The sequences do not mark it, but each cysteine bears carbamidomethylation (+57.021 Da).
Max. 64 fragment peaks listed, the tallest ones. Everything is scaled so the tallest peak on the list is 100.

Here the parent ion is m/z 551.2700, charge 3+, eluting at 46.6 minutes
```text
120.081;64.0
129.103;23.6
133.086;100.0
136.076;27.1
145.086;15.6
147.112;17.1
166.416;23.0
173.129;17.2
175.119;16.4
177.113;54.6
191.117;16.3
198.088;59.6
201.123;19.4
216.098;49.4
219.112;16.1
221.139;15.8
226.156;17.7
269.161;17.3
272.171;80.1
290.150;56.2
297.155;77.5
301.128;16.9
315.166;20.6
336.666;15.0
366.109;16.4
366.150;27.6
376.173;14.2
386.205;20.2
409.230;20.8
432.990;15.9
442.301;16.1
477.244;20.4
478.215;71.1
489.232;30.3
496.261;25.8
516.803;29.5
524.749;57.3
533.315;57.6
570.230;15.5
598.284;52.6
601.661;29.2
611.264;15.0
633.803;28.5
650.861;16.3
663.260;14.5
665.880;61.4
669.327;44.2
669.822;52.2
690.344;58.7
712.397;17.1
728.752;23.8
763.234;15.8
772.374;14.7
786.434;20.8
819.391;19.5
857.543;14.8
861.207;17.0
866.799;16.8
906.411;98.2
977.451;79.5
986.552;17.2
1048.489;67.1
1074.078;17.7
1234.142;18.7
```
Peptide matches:
1) [Carbamyl]-ATVAAFAASEGHSHPR, 99%
PTMs: carbamylation on the N-terminus; Precursor neutral mass: 1650.788 Da
Fragment annotation:
- imm F, 120.081
- int(TV-CO), 173.129
- y1, 175.119
- int(AF-CO), 191.117
- b2-H2O, 198.088
- int(TV), 201.123
- b2, 216.098
- int(AF), 219.112
- y2, 272.171
- int(AAF), 290.150
- b3-H2O, 297.155
- b3, 315.166
- y6-H2O++, 336.666
- b4, 386.205
- y3, 409.230
- y9++, 489.232
- y4, 496.261
- y10++, 524.749
- y11++, 598.284
- y12++, 633.803
- y13++, 669.327
- y6, 690.344
- y7, 819.391
- y8, 906.411
- y9, 977.451
- y10, 1048.489

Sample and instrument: The sample comes from Homo sapiens. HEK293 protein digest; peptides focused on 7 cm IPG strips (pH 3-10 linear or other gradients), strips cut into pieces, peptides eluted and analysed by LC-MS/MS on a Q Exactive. Sample details: run type: fraction series; strain: HEK293; material: cells; dose: 25 µg peptide; fraction: 04. Digested with trypsin. Precursors were fragmented using HCD.